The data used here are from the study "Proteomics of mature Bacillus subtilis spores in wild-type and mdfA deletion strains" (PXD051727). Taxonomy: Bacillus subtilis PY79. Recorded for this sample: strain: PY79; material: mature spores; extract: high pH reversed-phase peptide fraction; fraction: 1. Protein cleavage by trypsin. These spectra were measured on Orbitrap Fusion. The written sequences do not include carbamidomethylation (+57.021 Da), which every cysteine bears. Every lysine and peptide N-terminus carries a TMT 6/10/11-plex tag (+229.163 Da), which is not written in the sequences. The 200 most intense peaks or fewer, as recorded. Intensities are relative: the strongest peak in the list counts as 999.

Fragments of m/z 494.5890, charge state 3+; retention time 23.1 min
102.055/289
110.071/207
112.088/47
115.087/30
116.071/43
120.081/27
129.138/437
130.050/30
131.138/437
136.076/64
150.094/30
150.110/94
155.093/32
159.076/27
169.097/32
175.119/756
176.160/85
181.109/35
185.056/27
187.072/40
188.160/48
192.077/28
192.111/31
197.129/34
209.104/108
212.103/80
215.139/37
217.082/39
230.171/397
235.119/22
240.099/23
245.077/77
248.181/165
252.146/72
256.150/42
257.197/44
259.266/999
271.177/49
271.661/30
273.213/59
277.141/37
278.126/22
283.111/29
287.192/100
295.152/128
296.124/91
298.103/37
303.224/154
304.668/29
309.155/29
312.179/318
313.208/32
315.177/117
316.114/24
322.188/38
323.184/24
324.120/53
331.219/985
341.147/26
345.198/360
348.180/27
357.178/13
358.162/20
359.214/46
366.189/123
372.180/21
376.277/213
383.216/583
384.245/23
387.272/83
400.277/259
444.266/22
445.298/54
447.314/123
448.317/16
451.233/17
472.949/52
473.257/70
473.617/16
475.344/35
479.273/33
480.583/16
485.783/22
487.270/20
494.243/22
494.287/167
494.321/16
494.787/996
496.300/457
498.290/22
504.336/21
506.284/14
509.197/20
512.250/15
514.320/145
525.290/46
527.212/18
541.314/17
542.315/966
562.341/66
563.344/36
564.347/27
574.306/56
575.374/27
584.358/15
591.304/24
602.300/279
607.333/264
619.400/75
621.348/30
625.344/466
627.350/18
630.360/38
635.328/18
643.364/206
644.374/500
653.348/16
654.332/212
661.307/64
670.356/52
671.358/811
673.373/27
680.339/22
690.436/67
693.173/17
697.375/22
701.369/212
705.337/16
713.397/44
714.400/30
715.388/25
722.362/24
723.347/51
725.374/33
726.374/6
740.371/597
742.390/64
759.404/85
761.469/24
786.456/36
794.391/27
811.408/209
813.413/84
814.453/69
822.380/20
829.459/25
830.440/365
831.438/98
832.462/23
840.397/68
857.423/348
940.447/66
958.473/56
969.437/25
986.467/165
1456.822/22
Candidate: TPNEADEIAHR
Reliability: secure, 99%
PTMs: only the fixed ones
Formula: C59[13C]4H101N18[15N]O22
Calculated mass: 1480.7473 Da
Mass error: -1.4 ppm
Share of listed intensity explained: 58%
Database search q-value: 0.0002
Organism: Bacillus subtilis
Peak identities:
Imm-E 102.055
Imm-H 110.071
Imm-R-NH3 112.088
tag reporter 129.138
tag reporter 131.138
AD-CO internal 159.076
y1 175.119
AH-CO internal 181.109
AD internal 187.072
y3 2+ 192.111
AH internal 209.104
PN internal 212.103
DE-CO internal 217.082
cleaved tag 230.171
DE internal 245.077
y2-NH3 295.152
EAD-H2O internal 298.103
a1 303.224
y2 312.179
EAD internal 316.114
IAH internal 322.188
b1 331.219
PNE internal 341.147
DEI internal 358.162
y3-NH3 366.189
y3 383.216
a2 400.277
EIAH internal 451.233
y4-NH3 479.273
y4 496.300
a3 514.320
b3-NH3 525.290
PNEAD internal 527.212
b3 542.315
y5-H2O 607.333
y5 625.344
a4 643.364
b4-H2O 653.348
b10 2+ 654.332
b4 671.358
a5 714.400
y6-H2O 722.362
y6-NH3 723.347
b5-NH3 725.374
b5-NH3 M+1 726.374
y6 740.371
b5 742.390
y7 811.408
b6-NH3 840.397
b6 857.423
y8 940.447
a7 958.473
b7-NH3 969.437
b7 986.467